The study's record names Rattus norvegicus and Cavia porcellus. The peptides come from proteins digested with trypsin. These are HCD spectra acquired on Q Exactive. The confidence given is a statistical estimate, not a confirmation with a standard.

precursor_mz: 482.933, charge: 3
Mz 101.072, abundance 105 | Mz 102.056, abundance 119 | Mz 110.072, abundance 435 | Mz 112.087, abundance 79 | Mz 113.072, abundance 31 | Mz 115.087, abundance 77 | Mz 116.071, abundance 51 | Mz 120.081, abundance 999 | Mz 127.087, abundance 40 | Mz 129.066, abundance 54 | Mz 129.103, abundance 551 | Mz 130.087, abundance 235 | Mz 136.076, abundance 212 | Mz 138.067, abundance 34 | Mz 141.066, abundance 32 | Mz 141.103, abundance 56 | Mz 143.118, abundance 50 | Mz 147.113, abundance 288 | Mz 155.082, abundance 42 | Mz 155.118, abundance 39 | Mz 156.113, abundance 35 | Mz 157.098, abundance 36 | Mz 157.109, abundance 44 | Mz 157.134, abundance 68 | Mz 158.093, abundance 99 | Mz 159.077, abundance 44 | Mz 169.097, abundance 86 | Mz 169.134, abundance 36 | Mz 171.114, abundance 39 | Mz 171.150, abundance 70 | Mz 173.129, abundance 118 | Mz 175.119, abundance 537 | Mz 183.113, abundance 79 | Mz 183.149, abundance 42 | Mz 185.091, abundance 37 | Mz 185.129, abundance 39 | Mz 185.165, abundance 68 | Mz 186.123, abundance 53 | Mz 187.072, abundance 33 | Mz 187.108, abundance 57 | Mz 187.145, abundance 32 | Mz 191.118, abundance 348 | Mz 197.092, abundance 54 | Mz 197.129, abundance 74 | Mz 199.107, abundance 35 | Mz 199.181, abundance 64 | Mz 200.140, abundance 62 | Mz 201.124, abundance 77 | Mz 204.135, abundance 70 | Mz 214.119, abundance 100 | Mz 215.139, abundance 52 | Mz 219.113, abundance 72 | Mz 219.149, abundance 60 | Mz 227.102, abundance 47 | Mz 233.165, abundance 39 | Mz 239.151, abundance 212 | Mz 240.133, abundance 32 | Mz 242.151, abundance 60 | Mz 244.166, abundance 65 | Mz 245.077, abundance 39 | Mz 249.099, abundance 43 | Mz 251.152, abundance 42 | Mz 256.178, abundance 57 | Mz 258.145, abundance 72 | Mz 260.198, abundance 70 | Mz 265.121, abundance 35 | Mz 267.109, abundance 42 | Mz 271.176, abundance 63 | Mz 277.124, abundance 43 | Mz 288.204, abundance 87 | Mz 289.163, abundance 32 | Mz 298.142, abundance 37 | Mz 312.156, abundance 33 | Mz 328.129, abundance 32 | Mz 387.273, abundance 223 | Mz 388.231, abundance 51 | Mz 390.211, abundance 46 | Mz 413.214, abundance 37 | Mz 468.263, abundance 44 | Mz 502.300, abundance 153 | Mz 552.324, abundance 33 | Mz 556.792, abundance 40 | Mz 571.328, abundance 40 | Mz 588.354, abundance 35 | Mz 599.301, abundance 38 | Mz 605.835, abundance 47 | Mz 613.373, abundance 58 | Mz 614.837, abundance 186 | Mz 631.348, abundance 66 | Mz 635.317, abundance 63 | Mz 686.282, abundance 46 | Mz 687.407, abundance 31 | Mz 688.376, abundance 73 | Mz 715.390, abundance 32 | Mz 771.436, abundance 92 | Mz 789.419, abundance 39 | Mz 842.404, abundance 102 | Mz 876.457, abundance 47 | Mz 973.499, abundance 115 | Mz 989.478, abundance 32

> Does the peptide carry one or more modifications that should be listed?
None.

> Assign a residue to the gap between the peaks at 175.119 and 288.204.
Taking the difference yields 113.085, in agreement with leucine or isoleucine (L/I), residue mass 113.084.

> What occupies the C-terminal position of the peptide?
Arginine (R)

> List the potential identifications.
{"AFVRPSGTEDVIR": "secure, 99%"}

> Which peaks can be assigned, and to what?
175.119: y1
288.204: y2
387.273: y3
502.300: y4
631.348: y5
789.419: y7
973.499: y9
614.837: y11^2
688.376: y12^2
219.113: b2
715.390: b7
157.109: y1-H2O
158.093: y1-NH3
271.176: y2-NH3
556.792: y10-NH3^2
605.835: y11-H2O^2
191.118: a2
102.056: immonium E
112.087: immonium R-NH3
120.081: immonium F

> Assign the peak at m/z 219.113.
You are looking at b2 at m/z 219.113, which corresponds to the first 2 residues (AF), charge 1+.